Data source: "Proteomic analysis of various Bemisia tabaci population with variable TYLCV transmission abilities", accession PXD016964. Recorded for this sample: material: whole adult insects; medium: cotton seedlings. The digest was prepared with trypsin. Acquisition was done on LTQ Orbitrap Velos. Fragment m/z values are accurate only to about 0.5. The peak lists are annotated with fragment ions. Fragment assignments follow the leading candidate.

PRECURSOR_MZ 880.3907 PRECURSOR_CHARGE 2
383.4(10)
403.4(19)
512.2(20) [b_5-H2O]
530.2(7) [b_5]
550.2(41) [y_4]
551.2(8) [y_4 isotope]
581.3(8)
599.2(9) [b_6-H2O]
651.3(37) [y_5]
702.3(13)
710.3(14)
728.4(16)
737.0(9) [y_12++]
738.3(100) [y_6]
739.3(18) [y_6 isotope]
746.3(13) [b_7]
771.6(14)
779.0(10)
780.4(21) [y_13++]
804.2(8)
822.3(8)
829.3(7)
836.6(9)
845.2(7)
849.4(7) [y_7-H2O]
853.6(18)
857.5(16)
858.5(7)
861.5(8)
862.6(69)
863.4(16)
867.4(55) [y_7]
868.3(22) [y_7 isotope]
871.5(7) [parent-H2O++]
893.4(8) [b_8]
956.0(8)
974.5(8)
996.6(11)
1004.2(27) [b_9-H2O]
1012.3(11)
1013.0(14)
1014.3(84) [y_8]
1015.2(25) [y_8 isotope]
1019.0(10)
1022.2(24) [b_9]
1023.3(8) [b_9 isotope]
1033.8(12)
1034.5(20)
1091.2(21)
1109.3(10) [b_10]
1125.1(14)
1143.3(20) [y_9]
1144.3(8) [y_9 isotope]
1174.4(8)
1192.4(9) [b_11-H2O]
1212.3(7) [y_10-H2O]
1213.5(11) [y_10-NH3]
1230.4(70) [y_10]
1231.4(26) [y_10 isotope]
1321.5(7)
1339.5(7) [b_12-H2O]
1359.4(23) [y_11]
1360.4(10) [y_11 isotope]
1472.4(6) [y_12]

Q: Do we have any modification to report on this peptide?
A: No, there is none to report.

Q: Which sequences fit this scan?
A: EASLESEFESTFNNR
Estimated confidence: near certain, 99%

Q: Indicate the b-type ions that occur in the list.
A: b5, b7, b8, b9 and b10.

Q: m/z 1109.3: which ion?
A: Identity of m/z 1109.3: b_10 - the first 10 residues (EASLESEFES), charge 1+.

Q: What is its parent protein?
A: Uncharacterized protein (BEMITA_LOCUS2894, A0A9P0A067), residues 174 to 188.

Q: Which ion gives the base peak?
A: Identity of m/z 738.3: y_6 - the last 6 residues (STFNNR), charge 1+.